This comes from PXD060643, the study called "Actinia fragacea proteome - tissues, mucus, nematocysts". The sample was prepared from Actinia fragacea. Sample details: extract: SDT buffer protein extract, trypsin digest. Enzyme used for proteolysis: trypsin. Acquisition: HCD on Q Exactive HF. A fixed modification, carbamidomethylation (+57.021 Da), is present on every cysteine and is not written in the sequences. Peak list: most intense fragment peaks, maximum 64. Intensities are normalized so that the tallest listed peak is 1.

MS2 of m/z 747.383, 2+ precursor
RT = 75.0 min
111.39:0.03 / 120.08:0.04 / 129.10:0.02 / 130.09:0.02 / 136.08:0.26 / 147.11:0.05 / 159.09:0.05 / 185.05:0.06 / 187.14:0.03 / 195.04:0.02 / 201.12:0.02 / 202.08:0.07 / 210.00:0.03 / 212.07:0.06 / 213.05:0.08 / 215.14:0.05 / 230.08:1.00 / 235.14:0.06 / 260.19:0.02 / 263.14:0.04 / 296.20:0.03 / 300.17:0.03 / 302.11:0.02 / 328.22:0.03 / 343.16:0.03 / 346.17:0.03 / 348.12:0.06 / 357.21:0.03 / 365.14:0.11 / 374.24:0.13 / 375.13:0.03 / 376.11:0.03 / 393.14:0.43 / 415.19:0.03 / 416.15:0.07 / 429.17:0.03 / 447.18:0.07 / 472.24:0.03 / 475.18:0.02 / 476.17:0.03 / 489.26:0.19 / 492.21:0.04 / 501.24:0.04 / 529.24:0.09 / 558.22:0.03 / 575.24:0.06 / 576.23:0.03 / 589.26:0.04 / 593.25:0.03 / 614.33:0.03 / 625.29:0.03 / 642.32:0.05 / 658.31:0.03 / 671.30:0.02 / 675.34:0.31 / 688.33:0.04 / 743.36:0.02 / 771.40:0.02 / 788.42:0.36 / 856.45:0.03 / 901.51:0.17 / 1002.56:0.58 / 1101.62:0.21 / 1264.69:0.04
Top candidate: DNYVTILWDNIK
Confidence: very strong, 99%
PTMs: none | Matched intensity: 88% | From protein: Metalloendopeptidase (LOC116301401, A0A6P8IHZ4) | Precursor neutral mass: 1492.751 Da | Order not fixed by the main ion series: D1-N2
Annotation: y1-H2O+ = 129.10, y1-NH3+ = 130.09, imm Y = 136.08, y1+ = 147.11, imm W = 159.09, int TI-CO = 187.14, int VT = 201.12, a2+ = 202.08, b2-H2O+ = 212.07, b2-NH3+ = 213.05, int TI = 215.14, b2+ = 230.08, int YV-CO = 235.14, y2+ = 260.19, int YV = 263.14, int LW = 300.17, int WD = 302.11, int TIL = 328.22, int DNI = 343.16, y3-NH3+ = 357.21, a3+ = 365.14, y3+ = 374.24, b3-H2O+ = 375.13, b3-NH3+ = 376.11, b3+ = 393.14, int LWD = 415.19, int WDN = 416.15, y4-NH3+ = 472.24, b4-NH3+ = 475.18, y4+ = 489.26, b4+ = 492.21, int LWDN = 529.24, b5-H2O+ = 575.24, b5-NH3+ = 576.23, b5+ = 593.25, y5-NH3+ = 658.31, y5+ = 675.34, b6-H2O+ = 688.33, y6-NH3+ = 771.40, y6+ = 788.42, y7+ = 901.51, y8+ = 1002.56, y9+ = 1101.62, y10+ = 1264.69